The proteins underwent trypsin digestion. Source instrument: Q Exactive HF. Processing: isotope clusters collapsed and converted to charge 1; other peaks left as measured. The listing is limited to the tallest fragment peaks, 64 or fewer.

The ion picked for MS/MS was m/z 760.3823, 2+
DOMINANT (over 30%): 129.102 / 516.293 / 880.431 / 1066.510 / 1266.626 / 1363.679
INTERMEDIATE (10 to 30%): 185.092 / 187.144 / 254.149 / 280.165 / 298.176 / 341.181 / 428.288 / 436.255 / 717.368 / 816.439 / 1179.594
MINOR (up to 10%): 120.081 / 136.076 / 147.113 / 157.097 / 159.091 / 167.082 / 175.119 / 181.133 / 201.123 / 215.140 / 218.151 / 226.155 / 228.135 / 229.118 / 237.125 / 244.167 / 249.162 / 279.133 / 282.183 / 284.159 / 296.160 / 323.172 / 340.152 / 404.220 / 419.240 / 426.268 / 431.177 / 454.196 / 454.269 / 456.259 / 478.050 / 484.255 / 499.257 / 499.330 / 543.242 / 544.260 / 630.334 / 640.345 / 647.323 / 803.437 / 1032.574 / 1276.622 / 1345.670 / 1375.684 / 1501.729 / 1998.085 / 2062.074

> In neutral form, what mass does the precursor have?
1518.750 Da [(m/z − 1.00728) × 2].

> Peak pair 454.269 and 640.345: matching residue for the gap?
Observed 186.076, residue mass 186.079, matched to tryptophan (W).

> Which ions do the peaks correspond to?
imm. F at 120.081; a1 at 129.102; imm. Y at 136.076; b1 at 157.097; imm. W at 159.091; internal PS-H2O at 167.082; y1 at 175.119; internal PS at 185.092; internal SI at 201.123; a2 at 226.155; b2 at 254.149; internal PSI-H2O at 280.165; internal PSI at 298.176; b3-H2O at 323.172; b3 at 341.181; y3 at 419.240; a4 at 426.268; b4-H2O at 436.255; b4 at 454.269; internal PSIW at 484.255; y4 at 516.293; y5 at 630.334; b5 at 640.345; internal PSIWY at 647.323; y6 at 717.368; y7 at 880.431; y8 at 1066.510; y9 at 1179.594; y10 at 1266.626; y11 at 1363.679

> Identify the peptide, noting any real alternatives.
1. (cam)-VPSIWYSNPPFR [85%]
2. anything else [15%]

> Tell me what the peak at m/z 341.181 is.
m/z 341.181 represents b3, namely the first 3 residues (VPS), charge 1+.

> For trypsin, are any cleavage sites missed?
Missed sites: 0.

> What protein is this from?
Methylcrotonoyl-CoA carboxylase subunit alpha, mitochondrial (MCCA, Q42523), residues 530 to 541; number of other genes with the same peptide: 2.

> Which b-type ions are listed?
b1, b2, b3, b4 and b5.